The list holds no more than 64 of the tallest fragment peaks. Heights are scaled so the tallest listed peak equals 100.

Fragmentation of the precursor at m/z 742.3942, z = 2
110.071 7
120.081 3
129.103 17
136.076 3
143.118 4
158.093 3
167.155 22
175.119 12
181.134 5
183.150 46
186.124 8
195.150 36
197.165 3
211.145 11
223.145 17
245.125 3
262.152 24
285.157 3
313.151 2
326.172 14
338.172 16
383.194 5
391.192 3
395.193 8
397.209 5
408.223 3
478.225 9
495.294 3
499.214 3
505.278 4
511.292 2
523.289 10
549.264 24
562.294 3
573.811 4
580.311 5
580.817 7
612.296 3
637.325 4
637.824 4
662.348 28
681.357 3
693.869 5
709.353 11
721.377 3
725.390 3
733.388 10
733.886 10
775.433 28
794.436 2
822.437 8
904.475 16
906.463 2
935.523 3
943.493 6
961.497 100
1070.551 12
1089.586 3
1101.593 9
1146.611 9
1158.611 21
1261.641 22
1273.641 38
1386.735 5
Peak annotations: y1-17 158.093, y1 175.119, y2-17 245.125, y2 262.152, a5 495.294, b5-18 505.278, b5 523.289, y5 549.264, b6-18 562.294, b6 580.311, y6 662.348, a7 681.357, b7 709.353, parent-18^2 733.388, parent-17^2 733.886, y7 775.433, b8 822.437, y8 904.475, b9 935.523, y9-18 943.493, y9 961.497
Sequence: [Gln->pyro-Glu]-QANLIGELLEASSR (0.98)
Share of listed intensity explained: 43%
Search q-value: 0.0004
Measured neutral mass: 1482.774 Da

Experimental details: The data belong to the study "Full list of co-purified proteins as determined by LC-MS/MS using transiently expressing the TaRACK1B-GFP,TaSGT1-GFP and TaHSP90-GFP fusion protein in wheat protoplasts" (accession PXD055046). Sample species: Triticum aestivum. Protoplasts harvested 16 h after transfection, lysed, immunoprecipitated on beads, glycine elution; SDS lysis, overnight trypsin digestion, C18 desalting; nanoLC (Easy nLC) Q Exactive LC-MS/MS, data-dependent acquisition. Conditions of this sample: material: protoplasts; genotype: transient expression of TaSGT1-GFP; treatment: bait TaSGT1-GFP; time: 16 h after transfection; extract: immunoprecipitation eluate. Protease used: trypsin. Fragment ions were generated by HCD.